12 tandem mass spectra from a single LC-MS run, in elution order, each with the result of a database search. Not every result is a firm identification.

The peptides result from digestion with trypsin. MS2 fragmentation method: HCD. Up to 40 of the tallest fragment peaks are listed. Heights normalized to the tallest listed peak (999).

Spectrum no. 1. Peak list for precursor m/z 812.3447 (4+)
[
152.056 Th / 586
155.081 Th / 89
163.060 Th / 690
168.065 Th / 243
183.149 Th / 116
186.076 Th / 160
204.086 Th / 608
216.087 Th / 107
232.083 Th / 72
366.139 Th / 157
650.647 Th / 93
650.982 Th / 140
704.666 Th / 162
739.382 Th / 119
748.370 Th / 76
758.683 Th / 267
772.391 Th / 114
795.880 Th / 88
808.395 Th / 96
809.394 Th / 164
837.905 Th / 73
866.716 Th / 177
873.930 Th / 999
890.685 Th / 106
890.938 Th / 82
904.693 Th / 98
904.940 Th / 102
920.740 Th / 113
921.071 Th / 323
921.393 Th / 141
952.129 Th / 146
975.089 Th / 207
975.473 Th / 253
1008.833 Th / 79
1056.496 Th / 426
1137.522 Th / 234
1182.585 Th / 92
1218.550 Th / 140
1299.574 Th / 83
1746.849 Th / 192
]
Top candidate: no confident match

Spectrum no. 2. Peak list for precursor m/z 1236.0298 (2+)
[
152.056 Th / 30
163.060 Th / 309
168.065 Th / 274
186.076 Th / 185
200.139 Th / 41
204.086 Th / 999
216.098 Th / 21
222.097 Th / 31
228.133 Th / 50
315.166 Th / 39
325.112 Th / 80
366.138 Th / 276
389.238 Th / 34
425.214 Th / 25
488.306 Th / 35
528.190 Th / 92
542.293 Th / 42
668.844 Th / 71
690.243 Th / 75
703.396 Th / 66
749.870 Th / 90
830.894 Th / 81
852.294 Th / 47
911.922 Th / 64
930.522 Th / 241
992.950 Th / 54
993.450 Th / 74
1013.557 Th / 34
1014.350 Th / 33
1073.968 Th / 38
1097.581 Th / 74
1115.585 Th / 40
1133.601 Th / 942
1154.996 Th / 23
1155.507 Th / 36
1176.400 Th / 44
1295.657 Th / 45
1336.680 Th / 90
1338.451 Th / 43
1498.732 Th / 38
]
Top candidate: NISQVLEK, glycosylated (about 1541 Da of glycan, composition uncertain)
Conf.: fairly confident
Peak identities: 389.238 (y3+); 488.306 (y4+); 703.396 (y6+); 228.133 (b2+); 315.166 (b3+); 542.293 (b5+); 425.214 (b4-H2O+); 200.139 (a2+); 168.065 (ox HexNAc-2H2O); 186.076 (ox HexNAc-H2O); 204.086 (ox HexNAc); 366.138 (ox HexHexNAc); 528.190 (ox Hex2HexNAc); 668.844 (Y2++); 749.870 (Y3++); 830.894 (Y4++); 911.922 (Y5++); 930.522 (Y0+); 1133.601 (Y1+); 1336.680 (Y2+); 1498.732 (Y3+); 216.098 (internal SQ)

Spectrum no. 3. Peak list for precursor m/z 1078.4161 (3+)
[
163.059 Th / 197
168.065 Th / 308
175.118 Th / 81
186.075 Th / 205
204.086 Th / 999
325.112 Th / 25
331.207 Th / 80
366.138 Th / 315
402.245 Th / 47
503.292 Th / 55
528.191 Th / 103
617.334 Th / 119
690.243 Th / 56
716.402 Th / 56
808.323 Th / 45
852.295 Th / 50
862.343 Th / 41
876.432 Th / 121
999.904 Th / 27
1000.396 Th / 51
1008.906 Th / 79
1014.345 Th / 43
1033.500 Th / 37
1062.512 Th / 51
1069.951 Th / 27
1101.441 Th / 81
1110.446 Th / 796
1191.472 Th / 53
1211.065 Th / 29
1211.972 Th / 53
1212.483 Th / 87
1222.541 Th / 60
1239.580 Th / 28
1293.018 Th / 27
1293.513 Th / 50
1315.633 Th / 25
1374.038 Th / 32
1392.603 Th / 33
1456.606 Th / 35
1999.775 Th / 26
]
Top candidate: QC(cam)NGTSM(ox)C(cam)WC(cam)VNTAGVR with an N-glycan of about 1216 Da, composition not settled
Conf.: fairly confident
Peak identities: 175.118 (y1+); 331.207 (y3+); 402.245 (y4+); 503.292 (y5+); 617.334 (y6+); 716.402 (y7+); 876.432 (y8+); 1062.512 (y9+); 1222.541 (y10+); 1456.606 (y12+); 1392.603 (y12-CH4SO+); 168.065 (ox HexNAc-2H2O); 186.075 (ox HexNAc-H2O); 204.086 (ox HexNAc); 366.138 (ox HexHexNAc); 528.191 (ox Hex2HexNAc); 808.323 (Y2+++); 862.343 (Y3+++); 1008.906 (Y0++); 1110.446 (Y1++); 1293.018 (Y3++); 1374.038 (Y4++); 1293.513 (Y3++ isotope)

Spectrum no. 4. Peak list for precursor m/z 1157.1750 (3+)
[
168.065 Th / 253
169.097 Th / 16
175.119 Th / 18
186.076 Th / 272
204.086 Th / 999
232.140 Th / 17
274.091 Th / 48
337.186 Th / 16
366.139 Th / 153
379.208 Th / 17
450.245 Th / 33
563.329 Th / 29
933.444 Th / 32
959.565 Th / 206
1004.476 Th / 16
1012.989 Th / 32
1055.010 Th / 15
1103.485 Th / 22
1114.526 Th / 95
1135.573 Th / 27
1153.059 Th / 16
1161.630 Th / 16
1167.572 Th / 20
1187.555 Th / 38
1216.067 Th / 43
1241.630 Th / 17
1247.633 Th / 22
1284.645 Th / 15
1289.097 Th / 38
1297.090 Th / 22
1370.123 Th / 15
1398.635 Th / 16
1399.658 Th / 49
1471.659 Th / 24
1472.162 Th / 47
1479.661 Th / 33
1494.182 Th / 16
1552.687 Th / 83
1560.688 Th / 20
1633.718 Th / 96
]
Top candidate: SSC(cam)GKENTSDPSLVIAFGR with an N-glycan of about 1445 Da, composition not settled
Conf.: fairly confident
Peak identities: 175.119 (y1+); 232.140 (y2+); 379.208 (y3+); 450.245 (y4+); 563.329 (y5+); 959.565 (y9+); 1161.630 (y11+); 168.065 (ox HexNAc-2H2O); 186.076 (ox HexNAc-H2O); 204.086 (ox HexNAc); 366.139 (ox HexHexNAc); 1012.989 (Y0++); 1114.526 (Y1++); 1187.555 (Y1+Fuc++); 1216.067 (Y2++); 1289.097 (Y2+Fuc++); 1297.090 (Y3++)

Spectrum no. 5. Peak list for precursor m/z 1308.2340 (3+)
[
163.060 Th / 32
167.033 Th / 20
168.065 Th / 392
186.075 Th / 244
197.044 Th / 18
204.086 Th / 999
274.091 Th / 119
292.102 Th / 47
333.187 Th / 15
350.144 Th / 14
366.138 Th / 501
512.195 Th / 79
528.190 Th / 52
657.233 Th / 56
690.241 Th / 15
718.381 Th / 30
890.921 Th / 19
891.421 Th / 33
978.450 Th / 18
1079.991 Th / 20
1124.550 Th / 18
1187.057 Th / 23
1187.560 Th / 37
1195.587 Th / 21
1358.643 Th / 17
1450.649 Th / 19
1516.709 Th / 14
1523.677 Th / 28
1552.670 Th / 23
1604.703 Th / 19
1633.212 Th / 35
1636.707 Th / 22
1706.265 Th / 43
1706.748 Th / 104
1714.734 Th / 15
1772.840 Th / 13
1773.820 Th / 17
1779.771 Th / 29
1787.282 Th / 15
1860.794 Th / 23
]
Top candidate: ITPNNNGTYAC(cam)FVSNLATGR with an N-glycan of about 1753 Da, composition not settled
Conf.: fairly confident
Peak identities: 333.187 (y3+); 718.381 (y7+); 1124.550 (y10+); 1195.587 (y11+); 1358.643 (y12+); 1516.709 (y14+); 978.450 (y18++); 1636.707 (b15-NH3+); 168.065 (ox HexNAc-2H2O); 186.075 (ox HexNAc-H2O); 204.086 (ox HexNAc); 366.138 (ox HexHexNAc); 512.195 (ox HexHexNAcFuc); 528.190 (ox Hex2HexNAc); 1187.057 (Y1++); 1450.649 (Y4++); 1187.560 (Y1++ isotope)

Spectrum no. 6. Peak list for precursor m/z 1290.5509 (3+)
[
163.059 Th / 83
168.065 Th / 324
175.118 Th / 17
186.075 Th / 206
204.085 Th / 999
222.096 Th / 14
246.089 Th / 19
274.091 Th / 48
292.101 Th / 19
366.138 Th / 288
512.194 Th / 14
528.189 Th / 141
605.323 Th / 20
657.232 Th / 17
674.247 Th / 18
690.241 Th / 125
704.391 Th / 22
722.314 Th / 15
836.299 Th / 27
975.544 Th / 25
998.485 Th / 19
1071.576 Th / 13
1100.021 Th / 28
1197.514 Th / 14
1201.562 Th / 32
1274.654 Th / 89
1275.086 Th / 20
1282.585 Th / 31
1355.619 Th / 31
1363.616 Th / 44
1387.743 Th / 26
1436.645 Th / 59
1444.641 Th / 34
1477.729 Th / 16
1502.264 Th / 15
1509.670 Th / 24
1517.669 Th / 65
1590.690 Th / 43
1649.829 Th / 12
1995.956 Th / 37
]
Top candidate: NMTFDLPSDATVVLNR with an N-glycan of about 2077 Da, composition not settled
Conf.: fairly confident
Peak identities: 175.118 (y1+); 1071.576 (y10+); 246.089 (b2+); 722.314 (b6+); 168.065 (ox HexNAc-2H2O); 186.075 (ox HexNAc-H2O); 204.085 (ox HexNAc); 366.138 (ox HexHexNAc); 512.194 (ox HexHexNAcFuc); 528.189 (ox Hex2HexNAc); 998.485 (Y1++); 1100.021 (Y2++); 1995.956 (Y1+)

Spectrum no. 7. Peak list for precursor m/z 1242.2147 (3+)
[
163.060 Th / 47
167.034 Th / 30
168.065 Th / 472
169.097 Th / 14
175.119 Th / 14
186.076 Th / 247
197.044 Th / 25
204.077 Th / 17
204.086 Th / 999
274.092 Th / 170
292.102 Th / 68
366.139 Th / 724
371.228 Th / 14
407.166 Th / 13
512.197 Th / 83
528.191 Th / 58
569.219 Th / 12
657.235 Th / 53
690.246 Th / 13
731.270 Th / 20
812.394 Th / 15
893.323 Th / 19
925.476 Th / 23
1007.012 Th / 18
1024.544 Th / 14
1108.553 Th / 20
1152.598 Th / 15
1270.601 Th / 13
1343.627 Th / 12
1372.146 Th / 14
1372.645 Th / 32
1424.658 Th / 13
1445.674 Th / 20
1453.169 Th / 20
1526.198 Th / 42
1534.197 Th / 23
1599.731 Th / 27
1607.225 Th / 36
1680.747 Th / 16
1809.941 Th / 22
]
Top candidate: LNDTTLQVLNTWYTK, glycosylated (about 1915 Da of glycan, composition uncertain)
Conf.: fairly confident
Peak identities: 812.394 (y6+); 925.476 (y7+); 1024.544 (y8+); 1152.598 (y9+); 168.065 (ox HexNAc-2H2O); 186.076 (ox HexNAc-H2O); 204.086 (ox HexNAc); 366.139 (ox HexHexNAc); 512.197 (ox HexHexNAcFuc); 528.191 (ox Hex2HexNAc); 1007.012 (Y1++); 1108.553 (Y2++); 1270.601 (Y4++); 1809.941 (Y0+)

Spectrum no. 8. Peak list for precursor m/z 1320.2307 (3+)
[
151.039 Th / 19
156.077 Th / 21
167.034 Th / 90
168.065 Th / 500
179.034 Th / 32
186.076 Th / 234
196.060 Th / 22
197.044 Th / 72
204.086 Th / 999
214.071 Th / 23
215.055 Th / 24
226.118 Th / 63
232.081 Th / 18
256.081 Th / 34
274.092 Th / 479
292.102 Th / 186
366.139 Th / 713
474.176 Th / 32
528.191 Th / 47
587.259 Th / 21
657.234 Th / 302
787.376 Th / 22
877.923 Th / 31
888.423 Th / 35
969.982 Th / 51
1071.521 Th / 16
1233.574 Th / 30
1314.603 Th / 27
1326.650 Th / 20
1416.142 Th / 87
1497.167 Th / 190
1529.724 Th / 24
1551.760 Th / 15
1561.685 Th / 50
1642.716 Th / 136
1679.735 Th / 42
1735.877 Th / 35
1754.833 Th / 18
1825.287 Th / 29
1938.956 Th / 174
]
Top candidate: ALPQPQNVTSLLGC(cam)TH with an N-glycan of about 2223 Da, composition not settled
Conf.: fairly confident
Peak identities: 156.077 (y1+); 474.176 (y4+); 587.259 (y5+); 787.376 (y7+); 888.423 (y8+); 1326.650 (y12+); 1551.760 (y14+); 168.065 (ox HexNAc-2H2O); 186.076 (ox HexNAc-H2O); 204.086 (ox HexNAc); 366.139 (ox HexHexNAc); 528.191 (ox Hex2HexNAc); 969.982 (Y1++); 1071.521 (Y2++); 1233.574 (Y4++); 1314.603 (Y5++); 1735.877 (Y0+); 1938.956 (Y1+); 226.118 (internal PQ)

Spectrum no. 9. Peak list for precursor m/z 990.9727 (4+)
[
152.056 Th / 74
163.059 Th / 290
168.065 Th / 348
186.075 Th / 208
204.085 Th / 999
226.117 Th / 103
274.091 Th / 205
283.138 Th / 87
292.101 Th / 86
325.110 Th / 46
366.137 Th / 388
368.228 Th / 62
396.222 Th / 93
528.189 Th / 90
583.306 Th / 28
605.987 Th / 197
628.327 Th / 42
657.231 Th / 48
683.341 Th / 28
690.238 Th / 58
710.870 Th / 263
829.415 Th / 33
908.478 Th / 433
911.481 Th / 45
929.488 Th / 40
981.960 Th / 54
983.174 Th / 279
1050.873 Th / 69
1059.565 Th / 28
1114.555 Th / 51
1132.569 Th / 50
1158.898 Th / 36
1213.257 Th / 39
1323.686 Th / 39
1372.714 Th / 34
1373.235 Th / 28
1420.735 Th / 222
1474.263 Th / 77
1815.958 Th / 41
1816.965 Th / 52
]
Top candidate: IADTNITSIPQGLPPSLTELHLDGNK, glycosylated (about 1216 Da of glycan, composition uncertain)
Conf.: fairly confident
Peak identities: 683.341 (y6+); 1323.686 (y12+); 1420.735 (y13+); 710.870 (y13++); 1815.958 (y17+); 908.478 (y17++); 605.987 (y17+++); 628.327 (b6+); 929.488 (b9+); 911.481 (b9-H2O+); 168.065 (ox HexNAc-2H2O); 186.075 (ox HexNAc-H2O); 204.085 (ox HexNAc); 366.137 (ox HexHexNAc); 528.189 (ox Hex2HexNAc); 983.174 (Y1+++); 1050.873 (Y2+++); 1158.898 (Y4+++); 1372.714 (Y0++); 1474.263 (Y1++); 226.117 (internal PQ); 283.138 (internal PQG); 396.222 (internal IPQG); 1816.965 (y17+ isotope)

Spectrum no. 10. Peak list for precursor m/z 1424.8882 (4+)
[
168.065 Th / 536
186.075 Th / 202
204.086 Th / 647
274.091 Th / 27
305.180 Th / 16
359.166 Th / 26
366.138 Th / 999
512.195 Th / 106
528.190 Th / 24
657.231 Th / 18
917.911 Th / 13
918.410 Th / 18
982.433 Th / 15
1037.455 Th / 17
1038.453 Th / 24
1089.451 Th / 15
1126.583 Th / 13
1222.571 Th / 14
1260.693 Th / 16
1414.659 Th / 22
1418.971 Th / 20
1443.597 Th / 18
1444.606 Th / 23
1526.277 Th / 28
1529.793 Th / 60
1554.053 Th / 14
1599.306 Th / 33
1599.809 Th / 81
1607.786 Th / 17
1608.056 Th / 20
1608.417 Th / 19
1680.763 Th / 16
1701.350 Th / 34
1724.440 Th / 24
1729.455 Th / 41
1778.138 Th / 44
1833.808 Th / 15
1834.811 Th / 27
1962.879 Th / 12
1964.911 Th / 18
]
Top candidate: unknown

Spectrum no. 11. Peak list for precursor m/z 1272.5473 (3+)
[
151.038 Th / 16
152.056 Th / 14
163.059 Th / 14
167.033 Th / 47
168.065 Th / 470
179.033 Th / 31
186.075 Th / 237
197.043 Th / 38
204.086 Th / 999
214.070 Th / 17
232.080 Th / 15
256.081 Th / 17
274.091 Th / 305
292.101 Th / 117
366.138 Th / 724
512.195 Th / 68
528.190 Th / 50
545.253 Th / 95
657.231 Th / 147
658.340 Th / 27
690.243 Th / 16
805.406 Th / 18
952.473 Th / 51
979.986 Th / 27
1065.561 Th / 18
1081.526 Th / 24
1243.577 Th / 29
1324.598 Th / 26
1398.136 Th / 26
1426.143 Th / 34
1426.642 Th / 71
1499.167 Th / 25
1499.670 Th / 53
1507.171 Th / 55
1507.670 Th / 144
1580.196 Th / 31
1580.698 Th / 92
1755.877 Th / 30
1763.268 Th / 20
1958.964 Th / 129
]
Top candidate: YLGN(HexNAc4Hex5Fuc1NeuAc1)ATAIFFLPDEGK
Conf.: fairly confident
Calculated monoisotopic mass: 3814.6229 Da
Peak identities: 545.253 (y5+); 658.340 (y6+); 805.406 (y7+); 952.473 (y8+); 1065.561 (y9+); 1081.526 (b10-NH3+); 168.065 (ox HexNAc-2H2O); 186.075 (ox HexNAc-H2O); 204.086 (ox HexNAc); 274.091 (ox NeuAc-H2O); 292.101 (ox NeuAc); 366.138 (ox HexHexNAc); 512.195 (ox HexHexNAcFuc); 528.190 (ox Hex2HexNAc); 657.231 (ox HexHexNAcNeuAc); 979.986 (Y1++); 1243.577 (Y4++); 1324.598 (Y5++); 1755.877 (Y0+); 1958.964 (Y1+)

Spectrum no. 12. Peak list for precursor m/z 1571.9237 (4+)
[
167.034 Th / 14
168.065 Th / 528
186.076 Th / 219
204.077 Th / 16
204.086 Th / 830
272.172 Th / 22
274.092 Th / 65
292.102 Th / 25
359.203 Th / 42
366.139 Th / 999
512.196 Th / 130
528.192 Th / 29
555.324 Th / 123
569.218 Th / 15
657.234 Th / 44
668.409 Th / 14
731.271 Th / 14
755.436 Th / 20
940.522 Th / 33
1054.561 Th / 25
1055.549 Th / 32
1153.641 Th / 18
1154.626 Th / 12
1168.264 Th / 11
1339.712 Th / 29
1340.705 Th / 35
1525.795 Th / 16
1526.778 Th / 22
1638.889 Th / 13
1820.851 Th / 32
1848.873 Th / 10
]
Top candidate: unknown